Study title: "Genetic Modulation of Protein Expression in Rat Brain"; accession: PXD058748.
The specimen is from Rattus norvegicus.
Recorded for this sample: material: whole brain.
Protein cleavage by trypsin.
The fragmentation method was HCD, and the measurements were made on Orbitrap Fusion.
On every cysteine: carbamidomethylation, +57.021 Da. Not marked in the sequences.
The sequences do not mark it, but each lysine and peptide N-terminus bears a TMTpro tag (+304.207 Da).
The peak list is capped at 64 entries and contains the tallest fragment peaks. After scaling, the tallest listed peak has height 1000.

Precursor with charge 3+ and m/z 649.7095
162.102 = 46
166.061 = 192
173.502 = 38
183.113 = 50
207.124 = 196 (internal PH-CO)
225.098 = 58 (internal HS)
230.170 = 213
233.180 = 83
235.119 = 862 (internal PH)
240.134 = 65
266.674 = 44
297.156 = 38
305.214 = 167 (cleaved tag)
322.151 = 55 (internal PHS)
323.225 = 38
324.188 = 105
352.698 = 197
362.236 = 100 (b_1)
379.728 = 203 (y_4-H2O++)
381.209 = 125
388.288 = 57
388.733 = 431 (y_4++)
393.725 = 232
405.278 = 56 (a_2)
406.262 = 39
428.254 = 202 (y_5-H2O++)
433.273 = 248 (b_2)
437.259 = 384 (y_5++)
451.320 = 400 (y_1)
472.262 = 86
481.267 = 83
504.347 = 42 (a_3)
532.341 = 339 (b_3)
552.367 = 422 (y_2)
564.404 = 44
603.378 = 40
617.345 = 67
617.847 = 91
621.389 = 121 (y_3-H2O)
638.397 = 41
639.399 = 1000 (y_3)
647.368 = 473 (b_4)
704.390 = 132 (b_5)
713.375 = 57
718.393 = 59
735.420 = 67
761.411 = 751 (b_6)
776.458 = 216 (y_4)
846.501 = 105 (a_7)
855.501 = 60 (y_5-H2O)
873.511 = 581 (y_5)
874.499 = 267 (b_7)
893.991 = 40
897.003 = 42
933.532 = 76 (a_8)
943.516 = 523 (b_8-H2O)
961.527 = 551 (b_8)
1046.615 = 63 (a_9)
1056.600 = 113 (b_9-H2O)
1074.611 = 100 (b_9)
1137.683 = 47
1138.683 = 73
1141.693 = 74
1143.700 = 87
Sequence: GAVDGGLSIPHSTK
Confidence in the match: 99%
Also possible: none
Mass error: -0.8 ppm | Bonds covered: 13 of 13 | Organism: Rattus norvegicus | Measured neutral mass: 1946.107 Da